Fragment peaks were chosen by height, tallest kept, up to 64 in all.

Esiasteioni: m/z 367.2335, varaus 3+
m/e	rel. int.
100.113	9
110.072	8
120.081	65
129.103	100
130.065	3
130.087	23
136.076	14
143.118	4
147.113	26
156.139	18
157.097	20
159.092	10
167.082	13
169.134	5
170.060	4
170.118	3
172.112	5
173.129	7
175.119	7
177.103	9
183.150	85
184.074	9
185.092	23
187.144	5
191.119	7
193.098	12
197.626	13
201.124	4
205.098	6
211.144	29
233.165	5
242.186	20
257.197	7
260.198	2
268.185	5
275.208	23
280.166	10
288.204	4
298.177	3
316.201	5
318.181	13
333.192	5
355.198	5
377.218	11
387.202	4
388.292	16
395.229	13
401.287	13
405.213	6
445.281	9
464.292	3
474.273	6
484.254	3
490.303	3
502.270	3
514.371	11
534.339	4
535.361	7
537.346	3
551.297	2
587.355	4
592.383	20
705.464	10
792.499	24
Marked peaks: 147.11 -> y1 +K, 275.21 -> y2 +K, 388.29 -> y3 +L, 535.36 -> y4 +F, 268.19 -> y4²⁺, 592.38 -> y5 +G, 705.46 -> y6 +L, 792.50 -> y7 +S, 445.28 -> y8²⁺ +P, 211.14 -> b2 +PL, 395.23 -> b4 +PS, 129.10 -> y1-H2O, 130.09 -> y1-NH3, 257.20 -> y2-H2O, 377.22 -> b4-H2O, 490.30 -> b5-H2O, 183.15 -> a2, 157.10 -> internal PS-CO, 167.08 -> internal PS-H2O, 173.13 -> internal SL-CO, 177.10 -> internal GF-CO, 185.09 -> internal PS, 201.12 -> internal SL, 205.10 -> internal GF, 242.19 -> internal LK, 280.17 -> internal LPS-H2O, 298.18 -> internal LPS, 318.18 -> internal LGF, 355.20 -> internal PSLG, 405.21 -> internal SLGF, 502.27 -> internal PSLGF, 120.08 -> immonium F
First choice: PLPSLGFLKK
Match probability: 99%
Calculated monoisotopic mass: 1098.6801 Da | Intensity explained: 75% | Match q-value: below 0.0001 | Species: Neurospora crassa | Residues the ladder does not order: P1-L2

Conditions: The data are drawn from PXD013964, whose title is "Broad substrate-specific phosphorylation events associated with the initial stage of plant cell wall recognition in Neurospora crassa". Material from Neurospora crassa was analysed. Conditions of this sample: strain: FGSC 2489; genotype: wild type; medium: Vogel's salts, pre-grown on 2% sucrose; treatment: D-galacturonic acid + L-rhamnose; dose: 1 mM each; time: 2 minute. The peptides come from proteins digested with trypsin. Mass spectrometer: Q Exactive.